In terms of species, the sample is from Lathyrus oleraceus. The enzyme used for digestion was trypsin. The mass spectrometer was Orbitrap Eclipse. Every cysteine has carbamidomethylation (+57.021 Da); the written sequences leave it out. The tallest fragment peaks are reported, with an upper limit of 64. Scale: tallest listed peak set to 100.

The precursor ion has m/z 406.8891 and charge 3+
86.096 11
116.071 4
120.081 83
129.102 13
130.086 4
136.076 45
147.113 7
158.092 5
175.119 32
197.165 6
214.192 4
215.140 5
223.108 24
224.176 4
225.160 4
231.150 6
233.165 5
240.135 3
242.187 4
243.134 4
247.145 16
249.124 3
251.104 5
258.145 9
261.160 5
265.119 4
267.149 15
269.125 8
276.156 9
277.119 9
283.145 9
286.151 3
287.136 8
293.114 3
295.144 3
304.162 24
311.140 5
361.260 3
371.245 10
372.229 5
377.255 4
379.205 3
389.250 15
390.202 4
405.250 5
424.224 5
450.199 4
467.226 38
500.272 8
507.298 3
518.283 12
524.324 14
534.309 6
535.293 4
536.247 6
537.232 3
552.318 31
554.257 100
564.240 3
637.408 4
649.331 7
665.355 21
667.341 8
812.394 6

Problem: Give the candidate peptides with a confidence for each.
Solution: KLFYLSYER
Assignment confidence: 99%

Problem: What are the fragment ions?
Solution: 86.096: immonium L/I, 120.081: immonium F, 136.076: immonium Y, 158.092: y1-NH3+, 175.119: y1+, 214.192: a2+, 223.108: internal SY-CO, 224.176: b2-H2O+, 225.160: b2-NH3+, 233.165: internal LF-CO, 242.187: b2+, 251.104: internal SY, 261.160: internal LF, 265.119: internal YE-CO, 283.145: internal FY-CO, 286.151: y2-H2O+, 287.136: y2-NH3+, 293.114: internal YE, 304.162: y2+, 311.140: internal FY, 361.260: a3+, 371.245: b3-H2O+, 372.229: b3-NH3+, 424.224: internal LFY, 450.199: y3-NH3+, 467.226: y3+, 524.324: a4+, 534.309: b4-H2O+, 535.293: b4-NH3+, 536.247: y4-H2O+, 537.232: y4-NH3+, 552.318: b4+, 554.257: y4+, 649.331: y5-H2O+, 667.341: y5+, 812.394: y6-H2O+